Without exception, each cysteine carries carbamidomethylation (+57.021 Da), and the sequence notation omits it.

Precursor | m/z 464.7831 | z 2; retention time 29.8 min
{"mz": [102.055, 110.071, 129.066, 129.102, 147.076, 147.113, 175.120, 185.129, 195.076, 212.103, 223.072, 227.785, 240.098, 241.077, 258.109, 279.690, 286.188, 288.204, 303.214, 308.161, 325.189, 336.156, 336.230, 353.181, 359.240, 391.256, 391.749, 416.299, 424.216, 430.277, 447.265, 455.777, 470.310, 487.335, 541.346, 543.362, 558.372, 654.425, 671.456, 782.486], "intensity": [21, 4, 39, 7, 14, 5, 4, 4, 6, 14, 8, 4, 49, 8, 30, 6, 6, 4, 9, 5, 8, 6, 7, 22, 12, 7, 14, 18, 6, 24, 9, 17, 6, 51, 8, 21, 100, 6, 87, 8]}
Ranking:
1) EQLAALRK (confidence 99%)
Elemental formula: C40H73N13O12; Monoisotopic mass: 927.5502 Da; Mass error: +1.6 ppm; Backbone bonds with an ion: 6 of 7; Protein: ATPase inhibitor, mitochondrial (Atp5if1, O35143); Protein's organism: Mus musculus; Neutral mass: 927.552 Da; Order not shown by the fragments: E1-Q2
Assignments: a1 102.055, y1-H2O 129.102, y1 147.113, internal LA 185.129, b2-H2O 240.098, b2 258.109, y5++ 279.690, y2-NH3 286.188, y2 303.214, y6++ 336.230, b3-H2O 353.181, y7-NH3++ 391.749, y3 416.299, b4-H2O 424.216, prec-H2O++ 455.777, y4-NH3 470.310, y4 487.335, y5-NH3 541.346, y5 558.372, y6-NH3 654.425, y6 671.456, y7-NH3 782.486

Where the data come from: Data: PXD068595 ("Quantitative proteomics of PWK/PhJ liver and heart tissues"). In terms of species, the sample is from Mus musculus. Recorded for this sample: strain: PWK/PhJ; material: heart. Protein digestion was performed with trypsin. The instrument in this experiment was Orbitrap Exploris 480; ions were fragmented by HCD.